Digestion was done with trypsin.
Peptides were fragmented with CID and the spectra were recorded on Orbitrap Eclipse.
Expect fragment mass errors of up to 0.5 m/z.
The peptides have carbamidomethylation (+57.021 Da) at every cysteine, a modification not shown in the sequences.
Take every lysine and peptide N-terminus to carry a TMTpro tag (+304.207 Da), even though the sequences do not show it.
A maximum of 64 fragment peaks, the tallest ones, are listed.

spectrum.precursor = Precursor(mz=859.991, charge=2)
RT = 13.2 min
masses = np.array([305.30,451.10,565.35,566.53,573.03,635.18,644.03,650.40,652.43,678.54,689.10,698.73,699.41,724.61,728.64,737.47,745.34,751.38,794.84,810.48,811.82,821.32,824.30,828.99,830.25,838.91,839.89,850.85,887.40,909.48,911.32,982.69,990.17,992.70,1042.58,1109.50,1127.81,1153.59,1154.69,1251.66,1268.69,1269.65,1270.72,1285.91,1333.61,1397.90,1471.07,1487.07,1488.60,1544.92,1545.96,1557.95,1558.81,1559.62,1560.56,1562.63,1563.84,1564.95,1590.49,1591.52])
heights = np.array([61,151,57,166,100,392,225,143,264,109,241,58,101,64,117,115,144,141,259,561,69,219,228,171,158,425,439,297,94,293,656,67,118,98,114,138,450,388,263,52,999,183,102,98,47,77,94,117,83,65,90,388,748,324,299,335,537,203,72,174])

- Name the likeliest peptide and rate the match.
  KGDEDDK [0.85]

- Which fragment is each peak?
  1268.69 b(6) | 810.48 y(4) | 635.18 b(6)(2+) | 1153.59 b(5) | 850.85 prec-H2O(2+) | 909.48 b(3) | 1154.69 b(5) isotope | 1269.65 b(6) isotope | 566.53 y(2) | 451.10 y(1) | 737.47 b(1) | 982.69 y(6) | 1251.66 b(6)-NH3